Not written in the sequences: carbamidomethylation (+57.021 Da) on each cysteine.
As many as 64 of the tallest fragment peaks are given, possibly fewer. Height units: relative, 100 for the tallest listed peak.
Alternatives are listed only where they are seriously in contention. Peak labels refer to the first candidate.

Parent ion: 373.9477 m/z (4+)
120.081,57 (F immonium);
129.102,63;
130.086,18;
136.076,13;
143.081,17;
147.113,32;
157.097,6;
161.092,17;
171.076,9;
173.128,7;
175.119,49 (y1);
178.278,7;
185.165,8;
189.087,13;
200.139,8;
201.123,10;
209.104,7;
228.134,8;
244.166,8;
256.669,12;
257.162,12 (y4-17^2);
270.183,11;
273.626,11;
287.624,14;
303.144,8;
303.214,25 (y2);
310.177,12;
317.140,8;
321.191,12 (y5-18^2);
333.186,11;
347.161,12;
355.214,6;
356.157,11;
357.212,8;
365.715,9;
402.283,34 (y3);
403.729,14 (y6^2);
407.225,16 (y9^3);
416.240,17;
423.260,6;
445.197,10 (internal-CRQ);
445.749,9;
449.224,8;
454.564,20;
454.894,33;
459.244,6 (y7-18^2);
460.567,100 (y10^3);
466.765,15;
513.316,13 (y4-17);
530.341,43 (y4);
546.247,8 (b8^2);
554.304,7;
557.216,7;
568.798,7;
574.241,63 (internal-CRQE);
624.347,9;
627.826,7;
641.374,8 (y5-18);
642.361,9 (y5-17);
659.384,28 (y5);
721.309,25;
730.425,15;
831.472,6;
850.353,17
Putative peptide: ICRQEFEQVKR (prob. 99%)
Modifications: only the fixed ones
Calculated mass: 1491.7616 Da
Error: +0.0 ppm
Share of listed intensity explained: 46%
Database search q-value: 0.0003
Precursor neutral mass: 1491.762 Da
Residues whose order the peaks leave open: R3-E5

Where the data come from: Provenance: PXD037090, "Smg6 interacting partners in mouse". Organism of origin: Mus musculus. Recorded for this sample: material: chromatoid body from testis; genotype: control (Smg6 floxed, Ngn3-Cre negative); extract: DDX4 immunoprecipitation (chromatoid body isolation). Peptides were produced with trypsin as the protease. MS instrument: LTQ Orbitrap Elite | fragmentation: HCD.